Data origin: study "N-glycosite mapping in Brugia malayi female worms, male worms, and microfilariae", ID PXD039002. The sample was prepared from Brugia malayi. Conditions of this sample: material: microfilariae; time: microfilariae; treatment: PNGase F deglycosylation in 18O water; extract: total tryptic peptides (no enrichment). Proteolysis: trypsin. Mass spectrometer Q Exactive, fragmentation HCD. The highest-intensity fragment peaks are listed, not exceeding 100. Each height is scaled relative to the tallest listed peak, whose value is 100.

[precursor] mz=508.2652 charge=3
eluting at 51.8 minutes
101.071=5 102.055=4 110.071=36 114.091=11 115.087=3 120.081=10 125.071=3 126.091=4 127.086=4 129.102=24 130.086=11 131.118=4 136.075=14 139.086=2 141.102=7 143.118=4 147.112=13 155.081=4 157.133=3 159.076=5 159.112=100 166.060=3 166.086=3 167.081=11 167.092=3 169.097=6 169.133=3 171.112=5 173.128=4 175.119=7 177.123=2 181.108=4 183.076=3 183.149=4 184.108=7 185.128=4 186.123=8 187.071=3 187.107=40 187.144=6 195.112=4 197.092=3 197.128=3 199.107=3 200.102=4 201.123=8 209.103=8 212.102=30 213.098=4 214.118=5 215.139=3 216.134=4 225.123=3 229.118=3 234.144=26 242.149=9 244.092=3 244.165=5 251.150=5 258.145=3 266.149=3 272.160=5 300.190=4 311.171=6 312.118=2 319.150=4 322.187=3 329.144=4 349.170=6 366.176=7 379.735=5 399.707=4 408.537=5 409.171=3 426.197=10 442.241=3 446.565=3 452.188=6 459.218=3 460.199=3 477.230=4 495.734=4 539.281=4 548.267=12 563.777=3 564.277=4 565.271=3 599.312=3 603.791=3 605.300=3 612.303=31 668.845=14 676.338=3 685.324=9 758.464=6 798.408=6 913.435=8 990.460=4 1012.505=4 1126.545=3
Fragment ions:
mz,ion
147.112,y1 +K
234.144,y2 +S
349.170,y3 +D
477.230,y4 +Q
548.267,y5 +A
685.324,y6 +H
798.408,y7 +I
399.707,y7(2+)
913.435,y8 +D
1012.505,y9 +V
1126.545,y10 +N
563.777,y10(2+)
612.303,y11(2+) +P
408.537,y11(3+)
668.845,y12(2+) +L
187.107,b2 +SV
300.190,b3 +L
129.102,y1-H2O
130.086,y1-NH3
216.134,y2-H2O
166.086,y3-H2O(2+)
459.218,y4-H2O
460.199,y4-NH3
603.791,y11-NH3(2+)
169.097,b2-H2O
159.112,a2
181.108,int HA-CO
184.108,int PN-CO
186.123,int NV-CO
200.102,int AQ
201.123,int DI-CO
209.103,int HA
212.102,int PN
214.118,int NV
229.118,int DI
244.092,int QD
251.150,int IH
311.171,int PNV
322.187,int IHA
329.144,int NVD
366.176,int DIH
426.197,int PNVD
452.188,int HAQD
539.281,int PNVDI
676.338,int PNVDIH
101.071,Q immonium
110.071,H immonium
564.277,y10(2+) isotope
Leading candidate: SVLPNVDIHAQDSK
Posterior probability: 0.99
Molecular formula: C65H107N19O23
Measured neutral mass: 1521.774 Da